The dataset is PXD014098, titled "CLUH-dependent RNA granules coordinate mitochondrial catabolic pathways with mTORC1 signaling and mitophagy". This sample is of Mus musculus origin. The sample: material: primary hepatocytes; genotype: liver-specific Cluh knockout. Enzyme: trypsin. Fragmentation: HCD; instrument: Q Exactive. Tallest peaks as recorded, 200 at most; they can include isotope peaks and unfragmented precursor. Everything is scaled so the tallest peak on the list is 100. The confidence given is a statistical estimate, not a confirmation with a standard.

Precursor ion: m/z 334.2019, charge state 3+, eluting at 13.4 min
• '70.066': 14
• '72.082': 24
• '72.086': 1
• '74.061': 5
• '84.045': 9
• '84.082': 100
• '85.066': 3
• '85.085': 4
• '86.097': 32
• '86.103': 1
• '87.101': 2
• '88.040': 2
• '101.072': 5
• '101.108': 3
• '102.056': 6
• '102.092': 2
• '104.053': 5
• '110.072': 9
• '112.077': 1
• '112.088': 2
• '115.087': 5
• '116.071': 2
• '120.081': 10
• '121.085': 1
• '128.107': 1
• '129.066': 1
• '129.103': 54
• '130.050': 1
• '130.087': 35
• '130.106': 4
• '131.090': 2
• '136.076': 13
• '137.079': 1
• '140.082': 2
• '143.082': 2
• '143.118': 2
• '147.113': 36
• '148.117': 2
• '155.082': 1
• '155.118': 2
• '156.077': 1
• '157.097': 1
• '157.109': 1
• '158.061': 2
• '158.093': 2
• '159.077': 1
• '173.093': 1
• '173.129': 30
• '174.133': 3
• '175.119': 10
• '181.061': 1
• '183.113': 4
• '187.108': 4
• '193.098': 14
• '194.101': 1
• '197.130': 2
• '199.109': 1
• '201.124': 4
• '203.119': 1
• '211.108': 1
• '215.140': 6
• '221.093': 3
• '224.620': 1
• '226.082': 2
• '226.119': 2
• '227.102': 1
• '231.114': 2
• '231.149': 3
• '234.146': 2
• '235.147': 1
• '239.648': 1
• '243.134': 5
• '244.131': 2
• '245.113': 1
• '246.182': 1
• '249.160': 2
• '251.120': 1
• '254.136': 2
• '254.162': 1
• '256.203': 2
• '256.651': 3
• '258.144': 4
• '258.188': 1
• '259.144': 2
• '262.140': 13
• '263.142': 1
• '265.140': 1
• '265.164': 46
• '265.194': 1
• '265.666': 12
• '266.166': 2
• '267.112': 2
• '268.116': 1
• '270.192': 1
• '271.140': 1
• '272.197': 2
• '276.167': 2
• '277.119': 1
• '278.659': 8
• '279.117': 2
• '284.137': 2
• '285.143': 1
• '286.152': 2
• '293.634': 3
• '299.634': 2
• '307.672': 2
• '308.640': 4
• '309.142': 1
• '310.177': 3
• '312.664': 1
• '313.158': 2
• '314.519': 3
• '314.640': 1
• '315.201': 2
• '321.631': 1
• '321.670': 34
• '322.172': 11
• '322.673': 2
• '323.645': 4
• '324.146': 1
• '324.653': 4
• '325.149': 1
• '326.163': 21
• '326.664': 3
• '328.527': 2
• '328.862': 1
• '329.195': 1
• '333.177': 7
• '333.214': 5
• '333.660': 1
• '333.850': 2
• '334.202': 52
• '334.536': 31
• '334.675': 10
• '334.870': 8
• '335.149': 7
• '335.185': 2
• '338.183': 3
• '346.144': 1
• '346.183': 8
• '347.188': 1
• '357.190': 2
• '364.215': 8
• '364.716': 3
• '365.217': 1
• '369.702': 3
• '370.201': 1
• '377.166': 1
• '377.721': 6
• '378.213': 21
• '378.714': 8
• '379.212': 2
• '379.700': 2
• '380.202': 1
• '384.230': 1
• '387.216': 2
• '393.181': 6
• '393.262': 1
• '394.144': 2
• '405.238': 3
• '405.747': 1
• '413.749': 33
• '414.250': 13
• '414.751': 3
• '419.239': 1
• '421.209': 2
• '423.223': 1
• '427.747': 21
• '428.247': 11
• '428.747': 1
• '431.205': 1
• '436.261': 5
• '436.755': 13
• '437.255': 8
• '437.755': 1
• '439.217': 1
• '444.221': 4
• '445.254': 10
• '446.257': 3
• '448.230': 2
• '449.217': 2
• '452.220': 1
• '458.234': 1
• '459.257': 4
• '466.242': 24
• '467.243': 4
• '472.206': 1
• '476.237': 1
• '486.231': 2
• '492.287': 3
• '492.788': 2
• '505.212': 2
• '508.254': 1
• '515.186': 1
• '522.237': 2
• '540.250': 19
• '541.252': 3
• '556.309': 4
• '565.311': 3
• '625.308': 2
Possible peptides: {"REAERLVK": "very high"}
Precursor error: +1.3 ppm
Backbone bonds with an ion: 6 of 7
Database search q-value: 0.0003
Protein: NADH dehydrogenase [ubiquinone] 1 beta subcomplex subunit 11, mitochondrial (Ndufb11, O09111)
Precursor neutral mass: 999.584 Da
Assignments: 72.082: imm V | 74.061: y_1(2+) | 84.045: imm E-H2O | 84.082: imm K-NH3 | 85.085: imm K-NH3 isotope | 86.097: imm L/I | 87.101: imm L/I isotope | 101.108: imm K | 102.056: imm E | 112.088: imm R-NH3 | 129.103: y_1-H2O | 130.087: y_1-NH3 | 130.106: y_1-H2O isotope | 131.090: y_1-NH3 isotope | 147.113: y_1 | 148.117: y_1 isotope | 246.182: y_2 | 258.188: y_4(2+) | 286.152: b_2 | 312.664: b_5-H2O(2+) | 313.158: b_5-NH3(2+) | 321.670: b_5(2+) | 322.172: b_5(2+) isotope | 322.673: b_5(2+) 2nd isotope | 328.527: precursor-NH3(3+) | 328.862: precursor-NH3(3+) isotope | 329.195: precursor-NH3(3+) 2nd isotope | 334.202: precursor(3+) | 334.536: precursor(3+) isotope | 334.870: precursor(3+) 2nd isotope | 357.190: b_3 | 369.702: b_6-NH3(2+) | 370.201: b_6-NH3(2+) isotope | 378.213: b_6(2+) | 378.714: b_6(2+) isotope | 379.212: b_6(2+) 2nd isotope | 413.749: y_7-H2O(2+) | 414.250: y_7-H2O(2+) isotope | 414.751: y_7-H2O(2+) 2nd isotope | 419.239: b_7-NH3(2+) | 427.747: b_7(2+) | 428.247: b_7(2+) isotope | 428.747: b_7(2+) 2nd isotope | 458.234: a_4 | 486.231: b_4 | 625.308: b_5-NH3